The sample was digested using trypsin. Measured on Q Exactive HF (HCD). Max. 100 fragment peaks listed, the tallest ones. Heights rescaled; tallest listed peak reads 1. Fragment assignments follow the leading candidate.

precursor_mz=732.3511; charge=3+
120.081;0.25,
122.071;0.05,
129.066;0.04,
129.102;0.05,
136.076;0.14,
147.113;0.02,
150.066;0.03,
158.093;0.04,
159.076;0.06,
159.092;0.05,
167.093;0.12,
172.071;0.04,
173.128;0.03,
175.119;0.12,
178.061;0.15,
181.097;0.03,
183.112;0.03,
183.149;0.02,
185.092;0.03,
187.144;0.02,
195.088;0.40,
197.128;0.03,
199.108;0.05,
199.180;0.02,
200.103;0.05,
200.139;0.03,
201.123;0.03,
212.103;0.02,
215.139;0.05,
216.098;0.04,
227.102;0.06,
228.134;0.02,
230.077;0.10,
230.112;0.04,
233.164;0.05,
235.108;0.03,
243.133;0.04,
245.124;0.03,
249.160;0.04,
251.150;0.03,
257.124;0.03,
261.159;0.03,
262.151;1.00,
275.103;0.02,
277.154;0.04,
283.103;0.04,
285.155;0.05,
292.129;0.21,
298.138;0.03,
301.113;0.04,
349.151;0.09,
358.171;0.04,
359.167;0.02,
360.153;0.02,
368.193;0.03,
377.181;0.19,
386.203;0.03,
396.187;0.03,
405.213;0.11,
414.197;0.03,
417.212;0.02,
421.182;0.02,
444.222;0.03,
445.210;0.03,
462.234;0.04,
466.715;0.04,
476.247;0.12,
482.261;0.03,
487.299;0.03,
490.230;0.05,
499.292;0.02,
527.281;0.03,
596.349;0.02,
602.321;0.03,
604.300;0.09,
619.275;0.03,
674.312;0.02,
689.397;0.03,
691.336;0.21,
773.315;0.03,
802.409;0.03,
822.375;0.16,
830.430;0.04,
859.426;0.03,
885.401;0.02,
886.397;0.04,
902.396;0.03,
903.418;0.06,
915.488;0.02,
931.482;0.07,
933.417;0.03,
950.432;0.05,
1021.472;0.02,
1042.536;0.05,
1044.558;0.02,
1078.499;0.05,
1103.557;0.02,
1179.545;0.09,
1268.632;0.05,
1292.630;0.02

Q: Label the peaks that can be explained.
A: 175.119 -> y1, 262.151 -> y2, 377.181 -> y3, 476.247 -> y4, 604.300 -> y5, 691.336 -> y6, 822.375 -> y7, 950.432 -> y8, 1021.472 -> y9, 1078.499 -> y10, 1179.545 -> y11, 1292.630 -> y12, 230.077 -> b3, 490.230 -> b5, 619.275 -> b6, 903.418 -> b9, 158.093 -> y1-NH3, 245.124 -> y2-NH3, 359.167 -> y3-H2O, 360.153 -> y3-NH3, 230.112 -> y4-NH3^2, 674.312 -> y6-NH3, 933.417 -> y8-NH3, 466.715 -> y8-H2O^2, 773.315 -> b8-NH3, 885.401 -> b9-H2O, 886.397 -> b9-NH3, 462.234 -> a5, 129.066 -> int. GA, 159.076 -> int. TG, 172.071 -> int. GN, 187.144 -> int. IT-CO, 197.128 -> int. IT-H2O, 200.103 -> int. AQ, 200.139 -> int. NI-CO, 215.139 -> int. IT, 216.098 -> int. SQ, 228.134 -> int. NI, 233.164 -> int. FL-CO, 243.133 -> int. LE, 257.124 -> int. GAQ, 261.159 -> int. FL, 283.103 -> int. EGN-H2O, 285.155 -> int. GNI, 301.113 -> int. EGN, 358.171 -> int. TGAQ, 414.197 -> int. LEGN, 120.081 -> F immonium

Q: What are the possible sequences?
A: GGDFLEGNIITGAQMSQVN(+0.98)SR
Probability: 99%
Other possibilities: none close

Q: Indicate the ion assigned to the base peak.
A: Peak at m/z 262.151, assigned y2: the last 2 residues (SR), charge 1+.

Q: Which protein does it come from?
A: Peroxisomal acyl-coenzyme A oxidase 1 (Acox1, Q9R0H0), residues 571 to 591; the same sequence is also encoded elsewhere (other genes: 1).

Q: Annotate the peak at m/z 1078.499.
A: m/z 1078.499 corresponds to y10, i.e. the last 10 residues (GAQMSQVNSR), charge 1+.

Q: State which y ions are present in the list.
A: y1, y2, y3, y4, y5, y6, y7, y8, y9, y10, y11 and y12.